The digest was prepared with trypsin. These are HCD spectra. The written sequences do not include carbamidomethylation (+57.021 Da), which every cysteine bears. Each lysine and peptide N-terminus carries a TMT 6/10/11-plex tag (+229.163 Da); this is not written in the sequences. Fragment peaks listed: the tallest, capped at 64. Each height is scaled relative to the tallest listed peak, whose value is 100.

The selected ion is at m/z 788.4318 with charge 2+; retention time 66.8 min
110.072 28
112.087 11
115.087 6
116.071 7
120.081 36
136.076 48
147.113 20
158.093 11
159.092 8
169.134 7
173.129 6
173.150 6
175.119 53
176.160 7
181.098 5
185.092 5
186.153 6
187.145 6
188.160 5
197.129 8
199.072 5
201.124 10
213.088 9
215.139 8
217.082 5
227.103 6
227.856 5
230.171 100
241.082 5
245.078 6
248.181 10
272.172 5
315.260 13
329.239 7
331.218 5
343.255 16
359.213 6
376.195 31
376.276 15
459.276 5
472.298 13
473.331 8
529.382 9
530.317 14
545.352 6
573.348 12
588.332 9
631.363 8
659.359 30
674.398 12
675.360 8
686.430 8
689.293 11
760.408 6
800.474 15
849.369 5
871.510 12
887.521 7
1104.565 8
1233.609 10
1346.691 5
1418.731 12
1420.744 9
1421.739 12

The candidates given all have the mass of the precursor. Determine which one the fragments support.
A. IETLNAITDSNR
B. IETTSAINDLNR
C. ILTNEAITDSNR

Best fit: A

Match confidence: firm
Peak labels: 175.12 y1 +R | 376.20 y3 +SN | 1104.57 y10 | 1233.61 y11 +E | 343.26 b1 +I | 472.30 b2 +E | 573.35 b3 +T | 686.43 b4 +L | 800.47 b5 +N | 871.51 b6 +A | 158.09 y1-NH3 | 315.26 a1 | 545.35 a3 | 112.09 immonium R-NH3 | 230.17 tag ion